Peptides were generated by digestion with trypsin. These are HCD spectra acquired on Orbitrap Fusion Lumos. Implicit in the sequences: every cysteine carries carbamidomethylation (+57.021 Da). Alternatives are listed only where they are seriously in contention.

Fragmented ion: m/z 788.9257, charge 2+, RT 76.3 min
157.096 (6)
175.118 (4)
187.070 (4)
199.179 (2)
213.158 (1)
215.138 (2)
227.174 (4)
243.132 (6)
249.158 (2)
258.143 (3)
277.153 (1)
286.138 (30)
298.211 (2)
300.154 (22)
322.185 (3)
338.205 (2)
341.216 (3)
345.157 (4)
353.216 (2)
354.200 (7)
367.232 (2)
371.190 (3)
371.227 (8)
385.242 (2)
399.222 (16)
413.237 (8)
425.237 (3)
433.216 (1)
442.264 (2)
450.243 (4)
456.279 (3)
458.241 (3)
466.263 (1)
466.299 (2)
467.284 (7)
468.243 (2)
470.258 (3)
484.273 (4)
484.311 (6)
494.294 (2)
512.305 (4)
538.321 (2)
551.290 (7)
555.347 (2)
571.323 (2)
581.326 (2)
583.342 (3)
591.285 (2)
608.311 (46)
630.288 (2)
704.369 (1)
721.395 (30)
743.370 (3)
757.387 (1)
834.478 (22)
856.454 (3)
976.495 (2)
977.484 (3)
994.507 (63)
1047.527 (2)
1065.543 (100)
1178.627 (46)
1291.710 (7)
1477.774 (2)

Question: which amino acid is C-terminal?
R, arginine.

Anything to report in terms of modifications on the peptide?
Yes, this peptide carries deamidation on Q3.

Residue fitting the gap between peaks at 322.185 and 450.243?
The separation is 128.058, consistent with glutamine (Q) at residue mass 128.059.

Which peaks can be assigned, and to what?
1065.54 = y9, 994.51 = y8, 1178.63 = y10, 608.31 = y5, 721.40 = y6, 286.14 = b3, 834.48 = y7, 300.15 = GQ[Deamidated]L internal, 399.22 = b4, 413.24 = GQ[Deamidated]LL internal, 371.23 = a4, 1291.71 = y11, 551.29 = y4, 484.31 = a5, 157.10 = b2, 243.13 = Q[Deamidated]L internal, 512.31 = b5, 345.16 = LAC internal, 227.17 = LL internal, 175.12 = y1, 187.07 = GQ[Deamidated] internal, 450.24 = y3, 458.24 = LLAC internal, 322.19 = y2, 743.37 = b7, 583.34 = b6, 856.45 = b8, 977.48 = y8-NH3, 258.14 = a3, 385.24 = LIGT internal, 199.18 = LL-CO internal, 1047.53 = y9-H2O, 591.29 = y5-NH3, 1477.77 = y13, 298.21 = LLA internal, 555.35 = a6, 976.50 = y8-H2O, 494.29 = b5-H2O, 215.14 = Q[Deamidated]L-CO internal, 704.37 = y6-NH3, 433.22 = y3-NH3

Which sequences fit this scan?
VGQ[Deamidated]LLACLIGTQFR (0.99)

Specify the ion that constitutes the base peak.
That's y9 at m/z 1065.543, in other words the last 9 residues (ACLIGTQFR), charge 1+.

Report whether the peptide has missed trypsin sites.
No missed sites.

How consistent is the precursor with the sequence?
The theoretical value, m/z 788.9294, yields a relative error of -4.7 ppm.

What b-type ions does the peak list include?
b2, b3, b4, b5, b6, b7 and b8.